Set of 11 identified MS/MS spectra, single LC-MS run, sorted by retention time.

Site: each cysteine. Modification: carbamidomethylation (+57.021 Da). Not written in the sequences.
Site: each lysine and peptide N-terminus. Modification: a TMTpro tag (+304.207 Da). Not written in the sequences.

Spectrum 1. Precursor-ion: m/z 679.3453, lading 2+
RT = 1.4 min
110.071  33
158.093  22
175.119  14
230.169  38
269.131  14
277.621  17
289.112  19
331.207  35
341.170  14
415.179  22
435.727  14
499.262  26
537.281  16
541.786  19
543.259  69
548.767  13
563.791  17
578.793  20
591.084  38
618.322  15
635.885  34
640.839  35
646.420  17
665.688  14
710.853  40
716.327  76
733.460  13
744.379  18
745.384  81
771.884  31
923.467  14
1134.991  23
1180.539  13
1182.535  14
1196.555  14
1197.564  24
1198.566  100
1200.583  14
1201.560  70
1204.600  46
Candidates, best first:
- GHDFHEGVR - 0.90
Mods: only the fixed ones | Molecular formula: C53[13C]7H89N17[15N]2O17 | Calculated mass: 1356.6859 Da | Cleavages seen: 3 of 8 | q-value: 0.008 | Protein match: 3-hydroxyisobutyryl-CoA hydrolase, mitochondrial (HIBCH, Q6NVY1) | Residues the ladder does not order: G1-D3, F4-E6, G7-V8
Assigned peaks: 110.071 [H immonium] | 158.093 [y1-17] | 175.119 [y1] | 331.207 [y3] | 744.379 [y6]

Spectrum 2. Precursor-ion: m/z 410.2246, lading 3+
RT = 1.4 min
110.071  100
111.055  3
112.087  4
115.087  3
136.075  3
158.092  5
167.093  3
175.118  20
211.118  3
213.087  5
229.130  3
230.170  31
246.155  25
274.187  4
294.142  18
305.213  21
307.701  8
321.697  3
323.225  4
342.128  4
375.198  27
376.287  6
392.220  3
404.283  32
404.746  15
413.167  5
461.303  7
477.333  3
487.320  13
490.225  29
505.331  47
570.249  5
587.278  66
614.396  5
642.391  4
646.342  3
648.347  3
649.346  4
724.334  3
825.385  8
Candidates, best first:
- VTHPDEAR - 0.99
Mods: only the fixed ones | Molecular formula: C46[13C]7H86N14[15N]2O17 | Calculated mass: 1227.6532 Da | Cleavages seen: 7 of 7 | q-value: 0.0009 | Protein match: Polyphosphoinositide phosphatase (FIG4, Q92562) | Residues the ladder does not order: none
Assigned peaks: 110.071 [H immonium] | 112.087 [R-17 immonium] | 158.092 [y1-17] | 175.118 [y1] | 213.087 [int(PD)] | 229.130 [y2-17] | 246.155 [y2] | 294.142 [y5(2+)] | 305.213 [cleaved tag] | 321.697 [b3(2+)] | 342.128 [int(PDE)] | 375.198 [y3] | 376.287 [a1] | 404.283 [b1] | 413.167 [int(PDEA)] | 477.333 [a2] | 487.320 [b2-18] | 490.225 [y4] | 505.331 [b2] | 570.249 [y5-17] | 587.278 [y5] | 614.396 [a3] | 642.391 [b3] | 724.334 [y6] | 825.385 [y7]

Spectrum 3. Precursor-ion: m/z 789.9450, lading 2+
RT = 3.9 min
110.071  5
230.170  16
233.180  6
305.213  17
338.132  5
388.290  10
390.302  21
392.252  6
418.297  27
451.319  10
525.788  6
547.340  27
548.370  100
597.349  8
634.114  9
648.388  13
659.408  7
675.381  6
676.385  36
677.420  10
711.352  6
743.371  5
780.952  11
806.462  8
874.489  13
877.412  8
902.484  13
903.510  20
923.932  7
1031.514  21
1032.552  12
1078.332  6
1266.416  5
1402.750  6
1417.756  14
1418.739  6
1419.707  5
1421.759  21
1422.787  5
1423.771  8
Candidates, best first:
- LEEPEEPK - 0.99
Mods: only the fixed ones | Molecular formula: C58[13C]14H117N11[15N]4O23 | Calculated mass: 1577.8798 Da | Cleavages seen: 7 of 7 | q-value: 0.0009 | Protein match: Eukaryotic translation initiation factor 3 subunit J (EIF3J, O75822) | Residues the ladder does not order: none
Assigned peaks: 305.213 [cleaved tag] | 390.302 [a1] | 418.297 [b1] | 451.319 [y1] | 547.340 [b2] | 548.370 [y2] | 648.388 [a3] | 659.408 [y3-18] | 676.385 [b3] | 677.420 [y3] | 780.952 [p-18(2+)] | 806.462 [y4] | 902.484 [b5] | 903.510 [y5] | 1031.514 [b6] | 1032.552 [y6]

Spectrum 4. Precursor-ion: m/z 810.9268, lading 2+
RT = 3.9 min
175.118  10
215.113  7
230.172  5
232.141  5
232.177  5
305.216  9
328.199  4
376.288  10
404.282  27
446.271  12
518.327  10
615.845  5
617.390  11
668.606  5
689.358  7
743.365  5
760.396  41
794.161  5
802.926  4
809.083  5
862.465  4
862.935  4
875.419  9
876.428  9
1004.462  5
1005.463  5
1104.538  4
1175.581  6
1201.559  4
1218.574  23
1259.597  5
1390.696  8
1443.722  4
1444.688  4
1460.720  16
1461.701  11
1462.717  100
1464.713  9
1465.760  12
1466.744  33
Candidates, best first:
- VNVEDAGGETLGR - 0.99
Mods: only the fixed ones | Molecular formula: C61[13C]7H114N18[15N]2O25 | Calculated mass: 1619.8440 Da | Cleavages seen: 9 of 12 | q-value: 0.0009 | Residues the ladder does not order: G7-E9, T10-L11
Assigned peaks: 175.118 [y1] | 215.113 [y2-17] | 232.141 [y2] | 305.216 [cleaved tag] | 328.199 [y3-17] | 376.288 [a1] | 404.282 [b1] | 446.271 [y4] | 518.327 [b2] | 617.390 [b3] | 689.358 [y7] | 743.365 [y8-17] | 760.396 [y8] | 875.419 [y9] | 876.428 [y9 13C] | 1004.462 [y10] | 1005.463 [y10 13C] | 1175.581 [b9] | 1259.597 [b10-17]

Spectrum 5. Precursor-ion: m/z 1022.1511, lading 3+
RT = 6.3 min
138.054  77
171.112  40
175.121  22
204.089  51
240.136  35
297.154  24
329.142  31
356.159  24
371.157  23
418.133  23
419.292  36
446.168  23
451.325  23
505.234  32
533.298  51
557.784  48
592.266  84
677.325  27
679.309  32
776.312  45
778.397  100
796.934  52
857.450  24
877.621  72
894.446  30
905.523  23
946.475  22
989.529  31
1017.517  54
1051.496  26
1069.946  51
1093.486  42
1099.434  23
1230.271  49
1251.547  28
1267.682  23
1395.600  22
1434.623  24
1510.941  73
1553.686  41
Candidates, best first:
- NEETPAAPTPAGATGGSSAWLDSSSENR - 0.90
Mods: only the fixed ones | Molecular formula: C121[13C]7H199N35[15N]2O50 | Calculated mass: 3063.4342 Da | Cleavages seen: 11 of 27 | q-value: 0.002 | Protein match: Mitochondrial antiviral-signaling protein (MAVS, Q7Z434) | Residues the ladder does not order: N1-T4, P5-A6, P8-A13, T14-G15, G16-S17, S18-A19, W20-D22, S25-N27
Assigned peaks: 175.121 [y1] | 297.154 [int(PAGA)] | 505.234 [y4] | 592.266 [y5] | 679.309 [y6] | 776.312 [y7-18] | 778.397 [b4] | 946.475 [b6] | 1017.517 [b7] | 1093.486 [y9] | 1251.547 [y11] | 1395.600 [y13] | 1434.623 [y14-18] | 1553.686 [y15]

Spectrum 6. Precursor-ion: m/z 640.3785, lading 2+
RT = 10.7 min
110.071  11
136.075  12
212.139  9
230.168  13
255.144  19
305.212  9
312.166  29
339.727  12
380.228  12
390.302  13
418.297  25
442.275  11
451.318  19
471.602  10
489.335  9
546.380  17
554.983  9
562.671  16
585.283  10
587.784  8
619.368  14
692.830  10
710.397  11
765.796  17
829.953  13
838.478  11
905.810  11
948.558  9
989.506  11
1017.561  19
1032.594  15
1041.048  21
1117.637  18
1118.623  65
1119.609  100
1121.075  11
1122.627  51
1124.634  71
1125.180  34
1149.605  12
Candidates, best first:
- IFLCLGPR - 0.90
Mods: only the fixed ones | Molecular formula: C53[13C]7H99N13[15N]2O13S | Calculated mass: 1278.7443 Da | Cleavages seen: 2 of 7 | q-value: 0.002 | Protein match: Solute carrier family 12 member 9 (SLC12A9, Q9BXP2) | Residues the ladder does not order: F2-C4, L5-R8
Assigned peaks: 255.144 [y2-17] | 305.212 [cleaved tag] | 312.166 [y3-17] | 390.302 [a1] | 418.297 [b1] | 442.275 [y4] | 585.283 [y5-17] | 838.478 [b4]

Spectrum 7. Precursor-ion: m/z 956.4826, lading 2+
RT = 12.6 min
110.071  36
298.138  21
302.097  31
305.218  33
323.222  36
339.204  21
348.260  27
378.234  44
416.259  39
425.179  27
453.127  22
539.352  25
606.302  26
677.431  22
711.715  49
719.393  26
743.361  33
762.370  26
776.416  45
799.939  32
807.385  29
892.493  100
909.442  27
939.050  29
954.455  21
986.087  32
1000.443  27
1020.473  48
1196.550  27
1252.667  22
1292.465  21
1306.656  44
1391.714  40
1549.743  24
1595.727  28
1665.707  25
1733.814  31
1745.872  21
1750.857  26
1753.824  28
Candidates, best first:
- GEDIGEDLFSEALGR - 0.90
Mods: only the fixed ones | Molecular formula: C76[13C]7H131N19[15N]2O30 | Calculated mass: 1910.9546 Da | Cleavages seen: 3 of 14 | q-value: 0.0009 | Protein match: GH3 domain-containing protein (GHDC, Q8N2G8) | Residues the ladder does not order: G1-D3, I4-D7, L8-E11, A12-R15
Assigned peaks: 302.097 [int(GED)] | 416.259 [y4] | 606.302 [b3] | 762.370 [y7-17] | 1020.473 [b7] | 1306.656 [y12]

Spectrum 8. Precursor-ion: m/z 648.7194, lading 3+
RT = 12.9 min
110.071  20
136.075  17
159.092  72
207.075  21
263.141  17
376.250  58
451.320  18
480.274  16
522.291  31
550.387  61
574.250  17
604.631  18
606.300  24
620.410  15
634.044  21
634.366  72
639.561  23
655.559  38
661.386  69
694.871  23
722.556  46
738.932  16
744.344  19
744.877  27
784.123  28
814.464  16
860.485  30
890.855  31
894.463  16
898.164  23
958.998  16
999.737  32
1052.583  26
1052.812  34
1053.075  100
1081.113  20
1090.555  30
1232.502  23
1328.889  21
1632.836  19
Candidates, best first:
- APSTWLTAYVVK - 0.90
Mods: only the fixed ones | Molecular formula: C80[13C]14H148N16[15N]4O23 | Calculated mass: 1943.1377 Da | Cleavages seen: 4 of 11 | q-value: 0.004 | Protein match: Complement C3 (C3, P01024) | Residues the ladder does not order: P2-T4, W5-V10
Assigned peaks: 136.075 [Y immonium] | 159.092 [W immonium] | 376.250 [b1] | 451.320 [y1] | 550.387 [y2] | 661.386 [b4]

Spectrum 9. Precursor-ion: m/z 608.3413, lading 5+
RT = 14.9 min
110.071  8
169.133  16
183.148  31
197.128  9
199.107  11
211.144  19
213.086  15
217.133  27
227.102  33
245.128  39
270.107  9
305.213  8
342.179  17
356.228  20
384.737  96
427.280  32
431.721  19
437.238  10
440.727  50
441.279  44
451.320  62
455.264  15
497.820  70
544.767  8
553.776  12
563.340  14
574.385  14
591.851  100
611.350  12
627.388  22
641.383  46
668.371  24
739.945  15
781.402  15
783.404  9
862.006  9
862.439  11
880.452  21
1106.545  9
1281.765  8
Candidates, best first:
- AVVHGILMGVPVPFPIPEPDGCK - 0.99
Mods: only the fixed ones | Molecular formula: C128[13C]14H227N29[15N]4O35S2 | Calculated mass: 3036.6790 Da | Cleavages seen: 14 of 22 | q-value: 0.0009 | Protein match: NPC intracellular cholesterol transporter 2 (NPC2, P61916) | Residues the ladder does not order: A1-V3, P11-I16, P17-E18
Assigned peaks: 110.071 [H immonium] | 169.133 [int(VP-28)] | 183.148 [int(PI-28)] | 197.128 [int(VP)] | 199.107 [int(PE-28)] | 211.144 [int(PI)] | 213.086 [int(PD)] | 217.133 [int(PF-28)] | 227.102 [int(PE)] | 245.128 [int(PF)] | 270.107 [int(PDG)] | 305.213 [cleaved tag] | 342.179 [int(PFP)] | 356.228 [b4(2+)] | 384.737 [b5(2+)] | 431.721 [y5-18(2+)] | 437.238 [int(PIPE)] | 440.727 [y5(2+)] | 441.279 [b6(2+)] | 451.320 [y1] | 455.264 [int(PFPI)] | 497.820 [b7(2+)] | 544.767 [y7-18(2+)] | 553.776 [y7(2+)] | 563.340 [b8(2+)] | 574.385 [b3] | 591.851 [b9(2+)] | 611.350 [y2] | 641.383 [b10(2+)] | 668.371 [y3] | 783.404 [y4] | 862.439 [y5-18] | 880.452 [y5] | 1106.545 [y7] | 1281.765 [b10]

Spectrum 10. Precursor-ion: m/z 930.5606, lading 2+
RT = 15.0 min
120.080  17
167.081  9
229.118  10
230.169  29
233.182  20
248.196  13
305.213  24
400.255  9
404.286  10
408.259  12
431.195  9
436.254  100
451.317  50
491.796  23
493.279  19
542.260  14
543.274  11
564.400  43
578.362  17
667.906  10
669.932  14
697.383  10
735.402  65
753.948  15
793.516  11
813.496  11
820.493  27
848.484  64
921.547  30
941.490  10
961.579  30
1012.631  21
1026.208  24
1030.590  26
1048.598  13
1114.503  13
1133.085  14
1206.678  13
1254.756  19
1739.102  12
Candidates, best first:
- MGIEILSFTIK - 0.99
Mods: only the fixed ones | Molecular formula: C74[13C]14H148N14[15N]4O22S | Calculated mass: 1859.1087 Da | Cleavages seen: 9 of 10 | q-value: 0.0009 | Protein match: Flotillin-2 (FLOT2, Q14254) | Residues the ladder does not order: F8-T9
Assigned peaks: 120.080 [F immonium] | 305.213 [cleaved tag] | 408.259 [a1] | 436.254 [b1] | 451.317 [y1] | 493.279 [b2] | 564.400 [y2] | 578.362 [a3] | 735.402 [b4] | 820.493 [a5] | 848.484 [b5] | 921.547 [p-18(2+)] | 961.579 [b6] | 1012.631 [y6] | 1030.590 [b7-18] | 1048.598 [b7] | 1254.756 [y8]

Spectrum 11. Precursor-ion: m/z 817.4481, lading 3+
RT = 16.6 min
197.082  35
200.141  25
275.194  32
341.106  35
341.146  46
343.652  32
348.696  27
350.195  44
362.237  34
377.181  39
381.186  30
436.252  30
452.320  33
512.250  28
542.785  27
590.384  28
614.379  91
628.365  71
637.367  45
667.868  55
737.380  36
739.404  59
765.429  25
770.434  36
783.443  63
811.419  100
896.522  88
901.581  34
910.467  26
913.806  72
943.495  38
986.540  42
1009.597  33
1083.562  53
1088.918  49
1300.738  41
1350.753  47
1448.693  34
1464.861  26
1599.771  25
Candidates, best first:
- MVTFLLNMLPDQEYK - 0.90
Mods: only the fixed ones | Molecular formula: C100[13C]14H182N20[15N]4O30S2 | Calculated mass: 2449.3246 Da | Cleavages seen: 6 of 14 | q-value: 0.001 | Protein match: E3 ubiquitin-protein ligase UBR3 (UBR3, Q6ZT12) | Residues the ladder does not order: V2-F4, N7-L9, P10-E13, Y14-K15
Assigned peaks: 341.146 [int(PDQ)] | 436.252 [b1] | 614.379 [y2] | 765.429 [b4-18] | 783.443 [b4] | 896.522 [b5] | 1009.597 [b6] | 1083.562 [y6] | 1350.753 [b9-17]

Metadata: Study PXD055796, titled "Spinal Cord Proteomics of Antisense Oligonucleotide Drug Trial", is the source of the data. Taxon: Homo sapiens. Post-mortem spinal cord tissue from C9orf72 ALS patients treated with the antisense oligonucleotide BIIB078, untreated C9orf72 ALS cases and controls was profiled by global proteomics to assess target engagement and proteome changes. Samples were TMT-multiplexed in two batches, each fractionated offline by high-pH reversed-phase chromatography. Proteins were cut into peptides with trypsin. Instrument: Orbitrap Astral (fragmentation by HCD).